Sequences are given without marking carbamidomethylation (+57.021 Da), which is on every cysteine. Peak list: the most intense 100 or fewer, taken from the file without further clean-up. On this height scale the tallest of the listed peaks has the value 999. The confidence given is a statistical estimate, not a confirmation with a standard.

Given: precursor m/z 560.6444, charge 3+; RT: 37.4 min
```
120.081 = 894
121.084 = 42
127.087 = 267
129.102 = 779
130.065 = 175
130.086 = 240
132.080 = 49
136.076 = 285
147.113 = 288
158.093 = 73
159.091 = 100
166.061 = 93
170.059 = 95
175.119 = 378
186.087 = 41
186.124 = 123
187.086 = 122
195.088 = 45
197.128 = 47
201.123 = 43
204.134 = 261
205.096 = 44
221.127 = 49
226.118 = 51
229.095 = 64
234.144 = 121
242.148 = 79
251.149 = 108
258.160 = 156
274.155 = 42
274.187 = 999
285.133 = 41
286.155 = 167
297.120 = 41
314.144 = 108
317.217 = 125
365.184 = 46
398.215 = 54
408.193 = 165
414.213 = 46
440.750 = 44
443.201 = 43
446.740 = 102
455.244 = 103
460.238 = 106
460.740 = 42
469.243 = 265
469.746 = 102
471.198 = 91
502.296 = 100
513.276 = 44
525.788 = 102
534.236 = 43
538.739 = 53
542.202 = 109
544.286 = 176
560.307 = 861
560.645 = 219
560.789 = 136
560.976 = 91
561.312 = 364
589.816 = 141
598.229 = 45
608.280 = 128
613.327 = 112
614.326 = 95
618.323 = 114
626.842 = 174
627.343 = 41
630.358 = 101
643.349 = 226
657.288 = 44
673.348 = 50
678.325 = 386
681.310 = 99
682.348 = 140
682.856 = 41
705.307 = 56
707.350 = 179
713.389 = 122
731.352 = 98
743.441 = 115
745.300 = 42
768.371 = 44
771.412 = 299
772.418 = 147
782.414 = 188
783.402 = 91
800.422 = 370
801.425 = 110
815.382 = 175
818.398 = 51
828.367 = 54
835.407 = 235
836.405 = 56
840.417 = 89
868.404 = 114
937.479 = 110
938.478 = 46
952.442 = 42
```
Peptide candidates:
  QLRDTVSHIQGQIGK: near certain, 99%
PTMs: none
Formula: C71H122N24O23
Monoisotopic mass: 1678.9115 Da
Matched intensity: 33%
Backbone bonds with an ion: 11 of 14
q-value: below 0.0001
Organism: Dreissena polymorpha
Measured neutral mass: 1678.911 Da
Marked peaks: y1+ (147.11), y2+ (204.13), y3+ (317.22), y5+ (502.30), y6+ (630.36), y7+ (743.44), y8++ (440.75), b2+ (242.15), b4+ (513.28), b6+ (713.39), b7+ (800.42), b8+ (937.48), b8++ (469.24), b9++ (525.79), b10++ (589.82), b11++ (618.32), b12++ (682.35), y1-H2O+ (129.10), y1-NH3+ (130.09), y2-H2O+ (186.12), y6-NH3+ (613.33), b7-H2O+ (782.41), b7-NH3+ (783.40), b8-H2O++ (460.24), b12-H2O++ (673.35), parent+++ (560.65), QGQ internal (314.14), b8-H2O++ iso1 (460.74), b8++ iso1 (469.75), parent+++ iso1 (560.98), b7+ iso1 (801.43), b8+ iso1 (938.48)
Probably co-isolated: FGEHFLHHGTMDVR (3+), giving y1+ (175.12), b2+ (205.10), y2+ (274.19), b4+ (471.20), y6+ (678.33), b6+ (731.35), y7+ (815.38), b7+ (868.40), y8+ (952.44)

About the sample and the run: Sampled organism(s): Dreissena polymorpha. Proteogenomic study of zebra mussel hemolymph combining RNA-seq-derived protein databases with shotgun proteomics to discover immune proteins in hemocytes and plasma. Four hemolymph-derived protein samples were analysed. Proteolytic enzyme: trypsin. Mass spectrometer: Q Exactive.